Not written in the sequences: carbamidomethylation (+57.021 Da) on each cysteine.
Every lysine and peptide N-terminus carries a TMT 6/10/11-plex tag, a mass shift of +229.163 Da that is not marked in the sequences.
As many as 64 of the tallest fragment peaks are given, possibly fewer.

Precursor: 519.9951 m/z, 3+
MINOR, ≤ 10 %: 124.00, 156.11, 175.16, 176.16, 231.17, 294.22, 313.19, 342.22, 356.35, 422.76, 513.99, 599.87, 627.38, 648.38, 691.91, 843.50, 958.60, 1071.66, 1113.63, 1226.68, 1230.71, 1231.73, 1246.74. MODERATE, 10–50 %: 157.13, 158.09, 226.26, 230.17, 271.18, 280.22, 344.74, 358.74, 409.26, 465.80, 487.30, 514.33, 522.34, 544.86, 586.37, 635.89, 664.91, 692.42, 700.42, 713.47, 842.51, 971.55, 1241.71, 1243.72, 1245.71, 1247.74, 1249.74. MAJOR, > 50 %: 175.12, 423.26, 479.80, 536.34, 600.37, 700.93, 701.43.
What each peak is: y1 at 175.12, y4 at 487.30, y5 at 600.37, y6 at 713.47, y7 at 842.51, y8 at 971.55, b1^2 at 294.22, b2^2 at 358.74, b3^2 at 423.26, b4 at 958.60, b4^2 at 479.80, b5^2 at 536.34, b7^2 at 635.89, y1-NH3 at 158.09, y2-NH3 at 271.18, y3-NH3 at 342.22, b7-NH3^2 at 627.38, p-H2O^3 at 513.99, p-NH3^3 at 514.33, int. LQA at 313.19, cleaved tag at 230.17, cleaved tag M+1 at 231.17
Likeliest peptide: KEELLQALR - 99%
Calculated mass: 1556.9656 Da | Mass error: -1.3 ppm | Share of listed intensity explained: 51% | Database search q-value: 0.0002 | Species: Homo sapiens | Stretches of unproven order: Q6-A7

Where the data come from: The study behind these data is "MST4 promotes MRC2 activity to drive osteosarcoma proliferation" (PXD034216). organism=Homo sapiens. Conditions of this sample: strain: SaOS-2; material: osteosarcoma cells; tmt mix: MST4 overexpression and empty vector control, three replicates each. The digestion used trypsin. Mass spectrometer: Orbitrap Fusion. Fragmentation method: HCD.